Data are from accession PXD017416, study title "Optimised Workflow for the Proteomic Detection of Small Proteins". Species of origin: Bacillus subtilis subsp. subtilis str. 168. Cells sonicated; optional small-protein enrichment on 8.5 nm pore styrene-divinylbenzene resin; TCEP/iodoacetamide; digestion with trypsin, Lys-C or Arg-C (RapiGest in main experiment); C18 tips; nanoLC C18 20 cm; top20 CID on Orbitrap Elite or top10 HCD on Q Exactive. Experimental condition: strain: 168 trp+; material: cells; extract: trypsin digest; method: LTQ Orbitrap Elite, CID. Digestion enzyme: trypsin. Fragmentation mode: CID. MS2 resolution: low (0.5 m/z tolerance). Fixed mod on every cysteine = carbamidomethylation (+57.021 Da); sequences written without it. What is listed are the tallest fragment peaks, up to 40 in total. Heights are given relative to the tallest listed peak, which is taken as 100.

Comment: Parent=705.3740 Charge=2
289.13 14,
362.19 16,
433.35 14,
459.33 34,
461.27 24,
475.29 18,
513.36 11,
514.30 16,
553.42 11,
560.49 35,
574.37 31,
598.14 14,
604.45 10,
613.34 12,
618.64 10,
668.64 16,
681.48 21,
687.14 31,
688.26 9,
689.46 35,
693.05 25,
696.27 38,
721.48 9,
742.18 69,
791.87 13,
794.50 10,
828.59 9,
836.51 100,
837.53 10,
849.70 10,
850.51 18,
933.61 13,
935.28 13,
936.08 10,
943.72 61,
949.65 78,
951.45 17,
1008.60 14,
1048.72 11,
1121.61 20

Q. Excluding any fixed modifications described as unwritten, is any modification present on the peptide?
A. No.

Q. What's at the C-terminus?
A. Arginine (R)

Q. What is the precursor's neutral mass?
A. The m/z less the proton mass (1.00728), all multiplied by 2, is 1408.733 Da.

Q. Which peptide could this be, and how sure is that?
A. VDFVIFETGLGGR
Confidence: high
Other possibilities: none in contention

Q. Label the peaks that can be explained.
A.
289.13 y3
362.19 b3
433.35 a4
459.33 y5
461.27 b4
475.29 y9²⁺
560.49 y6
574.37 b5
689.46 y7
696.27 parent-H2O²⁺
721.48 b6
836.51 y8
837.53 y8+i
850.51 b7
933.61 b8-H2O
949.65 y9
951.45 b8
1008.60 b9
1048.72 y10
1121.61 b10

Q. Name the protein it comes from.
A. Dihydrofolate synthase/folylpolyglutamate synthase (folC, Q05865), residues 139 to 151.

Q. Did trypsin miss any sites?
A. The peptide contains none.